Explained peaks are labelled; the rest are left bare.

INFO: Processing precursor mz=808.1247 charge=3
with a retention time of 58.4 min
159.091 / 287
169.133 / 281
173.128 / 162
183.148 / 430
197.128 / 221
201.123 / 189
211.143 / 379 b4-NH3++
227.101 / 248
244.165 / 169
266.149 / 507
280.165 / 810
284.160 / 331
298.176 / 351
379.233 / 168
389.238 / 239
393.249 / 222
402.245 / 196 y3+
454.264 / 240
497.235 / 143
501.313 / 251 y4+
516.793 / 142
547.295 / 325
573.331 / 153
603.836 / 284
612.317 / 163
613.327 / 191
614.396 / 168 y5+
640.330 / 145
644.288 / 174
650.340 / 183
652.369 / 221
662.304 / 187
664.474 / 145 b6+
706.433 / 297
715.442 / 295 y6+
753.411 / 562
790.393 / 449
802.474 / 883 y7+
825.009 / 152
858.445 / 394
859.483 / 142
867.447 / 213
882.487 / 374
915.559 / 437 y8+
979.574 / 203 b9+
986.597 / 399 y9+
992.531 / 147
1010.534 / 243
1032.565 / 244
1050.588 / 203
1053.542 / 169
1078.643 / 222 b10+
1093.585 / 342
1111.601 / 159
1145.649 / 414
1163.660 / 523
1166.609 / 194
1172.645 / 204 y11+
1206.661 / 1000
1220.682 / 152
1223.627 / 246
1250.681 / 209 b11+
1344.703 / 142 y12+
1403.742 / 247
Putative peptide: KPLVIIAEDVD(+57.02)GEALSTLVLNR (confidence 0.55); else KPLVIIAEDVDGE(+57.02)ALSTLVLNR (confidence 0.20)
The fragments leave the site open.

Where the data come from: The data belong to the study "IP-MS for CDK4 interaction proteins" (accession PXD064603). Sample source (organism): Homo sapiens. Experimental condition: strain: HEK-293T; material: cells; genotype: Flag-CDK4 overexpression; treatment: anti-Flag immunoprecipitation; time: 48 h after transfection; extract: Flag M2-agarose pull-down, SDS-PAGE. Proteolysis was carried out with trypsin. Data were collected with HCD fragmentation on Orbitrap Fusion Lumos.